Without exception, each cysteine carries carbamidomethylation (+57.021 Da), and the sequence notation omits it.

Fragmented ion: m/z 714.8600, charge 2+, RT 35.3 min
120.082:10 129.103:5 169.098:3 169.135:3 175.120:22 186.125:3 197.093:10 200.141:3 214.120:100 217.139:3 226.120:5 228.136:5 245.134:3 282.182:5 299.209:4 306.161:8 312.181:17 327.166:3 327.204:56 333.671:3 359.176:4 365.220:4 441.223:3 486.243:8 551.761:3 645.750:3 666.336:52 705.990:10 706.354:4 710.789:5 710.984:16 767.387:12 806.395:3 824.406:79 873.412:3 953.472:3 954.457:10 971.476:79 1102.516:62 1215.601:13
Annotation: 120.082 is imm(F), 175.120 is y1, 186.125 is a2, 197.093 is b2-NH3, 200.141 is NI-CO internal, 214.120 is b2, 217.139 is IM-CO internal, 226.120 is PQ internal, 228.136 is NI internal, 245.134 is IM internal, 299.209 is a3, 312.181 is y2, 327.166 is TPQ internal, 327.204 is b3, 359.176 is NIM internal, 441.223 is y3, 486.243 is y8++, 551.761 is y9++, 666.336 is y5, 706.354 is p-NH3++, 767.387 is y6, 806.395 is y7-H2O, 824.406 is y7, 953.472 is y8-H2O, 954.457 is y8-NH3, 971.476 is y8, 1102.516 is y9, 1215.601 is y10
Potential peptides:
#1 VNIMFGTPQEHR - 0.99
Modified residues: none
Formula: C62H97N19O18S
Calculated monoisotopic mass: 1427.6980 Da
Mass error: +5.2 ppm
Explained intensity: 90%
Cleavages seen: 9 of 11
Observed mass: 1427.705 Da

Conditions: Sample source (organism): Homo sapiens. MS2 fragmentation method: HCD.